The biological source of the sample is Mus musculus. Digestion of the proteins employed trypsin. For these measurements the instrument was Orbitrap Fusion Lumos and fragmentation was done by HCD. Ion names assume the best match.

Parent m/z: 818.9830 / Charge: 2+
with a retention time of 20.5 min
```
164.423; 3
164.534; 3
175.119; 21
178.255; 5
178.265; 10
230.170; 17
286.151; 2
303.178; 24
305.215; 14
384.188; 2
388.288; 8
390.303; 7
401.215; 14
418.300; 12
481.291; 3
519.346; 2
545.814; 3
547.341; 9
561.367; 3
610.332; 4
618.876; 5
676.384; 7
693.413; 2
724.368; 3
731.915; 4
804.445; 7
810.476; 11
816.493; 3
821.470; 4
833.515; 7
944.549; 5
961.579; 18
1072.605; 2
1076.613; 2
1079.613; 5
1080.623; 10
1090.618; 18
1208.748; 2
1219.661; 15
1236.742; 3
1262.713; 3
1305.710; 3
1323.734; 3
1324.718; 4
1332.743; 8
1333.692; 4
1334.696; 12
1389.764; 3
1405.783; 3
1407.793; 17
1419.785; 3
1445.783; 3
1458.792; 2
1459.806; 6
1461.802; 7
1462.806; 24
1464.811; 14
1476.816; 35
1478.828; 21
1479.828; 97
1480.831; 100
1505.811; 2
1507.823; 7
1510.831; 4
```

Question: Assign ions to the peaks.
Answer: 175.119 y1, 286.151 y2-H2O, 305.215 cleaved tag, 384.188 y3-NH3, 390.303 a1, 401.215 y3, 418.300 b1, 481.291 y5²⁺, 519.346 a2, 545.814 y6²⁺, 547.341 b2, 610.332 y7²⁺, 618.876 b5²⁺, 676.384 b3, 731.915 b7²⁺, 804.445 b4, 816.493 y4-NH3, 833.515 y4, 944.549 y5-NH3, 961.579 y5, 1072.605 y6-H2O, 1090.618 y6, 1208.748 a5, 1219.661 y7, 1236.742 b5

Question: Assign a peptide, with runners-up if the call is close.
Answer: [+304.2071]-LEEQK[+304.2071]PER, probability 0.99